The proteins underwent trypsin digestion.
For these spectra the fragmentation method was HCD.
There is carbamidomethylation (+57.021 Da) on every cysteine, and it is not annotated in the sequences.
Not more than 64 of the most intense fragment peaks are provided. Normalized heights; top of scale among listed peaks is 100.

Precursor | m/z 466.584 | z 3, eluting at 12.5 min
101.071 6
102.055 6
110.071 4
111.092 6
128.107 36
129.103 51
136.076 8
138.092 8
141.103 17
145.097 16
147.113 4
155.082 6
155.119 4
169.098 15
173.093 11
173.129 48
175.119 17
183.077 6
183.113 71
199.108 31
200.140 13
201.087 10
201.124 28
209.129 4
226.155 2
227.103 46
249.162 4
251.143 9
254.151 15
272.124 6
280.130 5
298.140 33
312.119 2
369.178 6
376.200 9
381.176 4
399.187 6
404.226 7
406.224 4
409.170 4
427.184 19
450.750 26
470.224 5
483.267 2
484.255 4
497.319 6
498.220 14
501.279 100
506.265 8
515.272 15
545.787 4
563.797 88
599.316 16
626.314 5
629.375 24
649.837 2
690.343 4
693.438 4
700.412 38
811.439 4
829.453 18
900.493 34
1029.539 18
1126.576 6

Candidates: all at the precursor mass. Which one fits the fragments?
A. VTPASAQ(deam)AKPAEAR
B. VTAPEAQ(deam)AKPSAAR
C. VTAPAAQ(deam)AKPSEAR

Which one? B, VTAPEAQ(deam)AKPSAAR.

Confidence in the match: 99%
Assignments: Imm-E 102.055, AP-CO internal 141.103, TA-CO internal 145.097, TA-H2O internal 155.082, AP internal 169.098, TA internal 173.093, a2 173.129, y1 175.119, EA-H2O internal 183.077, b2-H2O 183.113, PE-CO internal 199.108, AK internal 200.140, EA internal 201.087, b2 201.124, KP internal 226.155, PE internal 227.103, y5(2+) 251.143, b3-H2O 254.151, AQ(deam)A internal 272.124, APE-H2O internal 280.130, APE internal 298.140, APEA internal 369.178, y11(3+) 376.200, TAPE internal 399.187, y4 404.226, y8-H2O(2+) 406.224, PEAQ(deam) internal 427.184, y9(2+) 450.750, y5-H2O 483.267, y5-NH3 484.255, PEAQ(deam)A internal 498.220, y5 501.279, y10-H2O(2+) 506.265, y10(2+) 515.272, y11(2+) 563.797, y12(2+) 599.316, PEAQ(deam)AK internal 626.314, y6 629.375, y13(2+) 649.837, y7 700.412, y8-H2O 811.439, y8 829.453, y9 900.493, y10 1029.539